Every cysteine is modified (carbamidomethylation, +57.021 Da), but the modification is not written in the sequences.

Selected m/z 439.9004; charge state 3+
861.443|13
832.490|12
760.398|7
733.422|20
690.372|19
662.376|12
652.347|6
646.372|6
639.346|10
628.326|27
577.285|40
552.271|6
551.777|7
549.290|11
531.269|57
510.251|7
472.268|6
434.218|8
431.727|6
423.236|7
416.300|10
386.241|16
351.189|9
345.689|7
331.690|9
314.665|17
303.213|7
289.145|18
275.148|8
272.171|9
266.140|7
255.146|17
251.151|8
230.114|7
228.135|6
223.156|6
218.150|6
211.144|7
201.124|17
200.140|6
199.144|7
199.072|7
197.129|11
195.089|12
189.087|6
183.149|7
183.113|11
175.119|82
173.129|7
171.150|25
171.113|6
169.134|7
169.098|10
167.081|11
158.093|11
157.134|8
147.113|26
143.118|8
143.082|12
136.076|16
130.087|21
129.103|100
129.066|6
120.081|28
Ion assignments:
158.093	y1-NH3
175.119	y1
195.089	b2
266.140	y4 2+
289.145	b5 2+
314.665	y5 2+
345.689	b6 2+
351.189	b3
434.218	y3
531.269	y4
549.290	a5
577.285	b5
628.326	y5
662.376	a6
690.372	b6
Candidate peptides:
- GHRPELPPVCR (99%)
Modified residues: only the fixed ones; Molecular formula: C56H92N20O15S; Theoretical neutral mass: 1316.6772 Da; Precursor error: +1.7 ppm; Explained intensity: 37%; Bonds covered: 7 of 10; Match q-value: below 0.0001; Source protein: Receptor-interacting serine/threonine-protein kinase 4 (RIPK4, P57078); Residues: 239-249; Taxon: Homo sapiens

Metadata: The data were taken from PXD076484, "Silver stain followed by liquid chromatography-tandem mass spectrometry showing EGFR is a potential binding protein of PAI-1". The sample material stems from Homo sapiens. Cleavage enzyme: trypsin. Instrument = Q Exactive Plus; fragmentation = HCD.